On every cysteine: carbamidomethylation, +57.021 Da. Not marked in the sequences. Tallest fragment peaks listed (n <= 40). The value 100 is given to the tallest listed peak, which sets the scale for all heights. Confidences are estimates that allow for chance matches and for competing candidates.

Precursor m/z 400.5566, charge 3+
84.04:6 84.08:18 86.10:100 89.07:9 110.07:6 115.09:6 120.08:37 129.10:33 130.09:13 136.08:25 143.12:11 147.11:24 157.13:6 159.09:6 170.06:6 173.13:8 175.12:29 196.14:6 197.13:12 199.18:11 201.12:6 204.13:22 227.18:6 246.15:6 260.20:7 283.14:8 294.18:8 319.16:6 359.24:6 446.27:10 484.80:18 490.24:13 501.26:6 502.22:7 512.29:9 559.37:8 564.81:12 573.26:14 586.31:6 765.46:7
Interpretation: ACLRLPGIDGK 99%
Mods: only the fixed ones; Theoretical neutral mass: 1198.6492 Da; Precursor mass error: -1.0 ppm; Backbone bonds with an ion: 7 of 10; Precursor neutral mass: 1198.648 Da
Marked peaks: 86.10 [Imm-L/I] | 129.10 [y1-18] | 147.11 [y1] | 204.13 [y2] | 484.80 [y9^2] | 84.08 [Imm-K-17] | 130.09 [y1-17] | 564.81 [y10^2] | 501.26 [b4] | 319.16 [y3] | 586.31 [y6]

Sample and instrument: The protease used was trypsin.